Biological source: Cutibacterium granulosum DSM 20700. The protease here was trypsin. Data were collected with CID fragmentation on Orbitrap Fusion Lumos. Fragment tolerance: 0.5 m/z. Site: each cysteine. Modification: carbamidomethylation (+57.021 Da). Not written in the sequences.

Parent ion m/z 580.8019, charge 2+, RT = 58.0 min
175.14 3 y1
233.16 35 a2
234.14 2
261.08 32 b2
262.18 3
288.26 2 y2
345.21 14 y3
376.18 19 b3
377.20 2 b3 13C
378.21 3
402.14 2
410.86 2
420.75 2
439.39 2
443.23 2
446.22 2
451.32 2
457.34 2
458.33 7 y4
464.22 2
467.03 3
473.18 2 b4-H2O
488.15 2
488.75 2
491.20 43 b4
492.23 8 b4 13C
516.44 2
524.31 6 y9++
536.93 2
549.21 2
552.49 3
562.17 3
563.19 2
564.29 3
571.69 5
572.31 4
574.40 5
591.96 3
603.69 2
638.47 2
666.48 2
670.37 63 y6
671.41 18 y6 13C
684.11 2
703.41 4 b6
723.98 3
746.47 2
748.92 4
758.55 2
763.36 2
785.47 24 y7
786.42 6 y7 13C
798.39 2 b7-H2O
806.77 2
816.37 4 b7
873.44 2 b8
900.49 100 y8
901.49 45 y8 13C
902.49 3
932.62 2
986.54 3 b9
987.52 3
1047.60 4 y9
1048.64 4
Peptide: LFDDPDLGLR 99%
PTMs: none
Chemical formula: C52H81N13O17
Mass error: +1.6 ppm
Intensity explained: 82%
Bonds covered: 8 of 9
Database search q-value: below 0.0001
Organism: Cutibacterium granulosum